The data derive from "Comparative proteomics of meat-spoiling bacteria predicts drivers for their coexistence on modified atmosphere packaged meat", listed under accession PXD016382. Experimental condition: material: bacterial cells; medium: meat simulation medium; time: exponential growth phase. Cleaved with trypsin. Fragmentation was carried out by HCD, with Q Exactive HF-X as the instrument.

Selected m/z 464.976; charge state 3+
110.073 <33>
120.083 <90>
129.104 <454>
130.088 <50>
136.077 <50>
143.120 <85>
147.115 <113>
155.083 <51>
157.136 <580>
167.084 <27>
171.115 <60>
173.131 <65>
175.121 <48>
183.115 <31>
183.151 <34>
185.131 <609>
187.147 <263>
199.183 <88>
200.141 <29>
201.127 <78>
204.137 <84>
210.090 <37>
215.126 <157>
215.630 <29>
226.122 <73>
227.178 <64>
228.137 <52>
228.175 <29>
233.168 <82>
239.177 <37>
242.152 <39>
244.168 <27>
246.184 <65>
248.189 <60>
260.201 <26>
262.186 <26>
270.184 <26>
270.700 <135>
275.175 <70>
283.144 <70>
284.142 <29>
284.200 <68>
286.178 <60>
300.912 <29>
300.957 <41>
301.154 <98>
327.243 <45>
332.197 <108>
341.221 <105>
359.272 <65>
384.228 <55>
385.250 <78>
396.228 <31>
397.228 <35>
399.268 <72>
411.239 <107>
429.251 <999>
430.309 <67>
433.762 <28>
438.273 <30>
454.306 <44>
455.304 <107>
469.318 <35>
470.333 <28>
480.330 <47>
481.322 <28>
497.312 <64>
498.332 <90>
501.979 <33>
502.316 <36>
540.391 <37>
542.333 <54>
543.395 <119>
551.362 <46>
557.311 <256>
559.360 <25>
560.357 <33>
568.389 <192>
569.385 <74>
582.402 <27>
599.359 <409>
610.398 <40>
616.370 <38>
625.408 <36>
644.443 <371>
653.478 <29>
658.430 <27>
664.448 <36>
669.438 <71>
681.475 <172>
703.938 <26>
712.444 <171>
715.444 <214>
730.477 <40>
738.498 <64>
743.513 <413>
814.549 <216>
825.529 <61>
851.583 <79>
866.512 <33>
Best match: VKNLILLGLPGAGK (confident, 99%)
Molecular formula: C65H117N17O16
Intensity explained: 36%
Bond coverage: 11 of 13
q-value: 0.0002
Measured neutral mass: 1391.906 Da
Matched peaks:
* 129.104 = y1-H2O
* 130.088 = y1-NH3
* 147.115 = y1
* 204.137 = y2
* 226.122 = internal-PGA
* 228.175 = b2
* 275.175 = y3
* 283.144 = internal-PGAG
* 332.197 = y4
* 341.221 = internal-NLI
* 429.251 = y5
* 438.273 = b4-NH3
* 454.306 = internal-NLIL
* 455.304 = b4
* 469.318 = internal-KNLI
* 540.391 = a5
* 542.333 = y6
* 551.362 = b5-NH3
* 568.389 = b5
* 599.359 = y7
* 653.478 = a6
* 664.448 = b6-NH3
* 681.475 = b6
* 712.444 = y8
* 825.529 = y9
* 851.583 = b8
Looks chimeric with: LAVTLALVK (2+), giving b2 185.131, y2 246.184, b3 284.200, y3 359.272, b4 385.250, y4 430.309, b5 498.332, y5 543.395, y6 644.443, y7 743.513, y8 814.549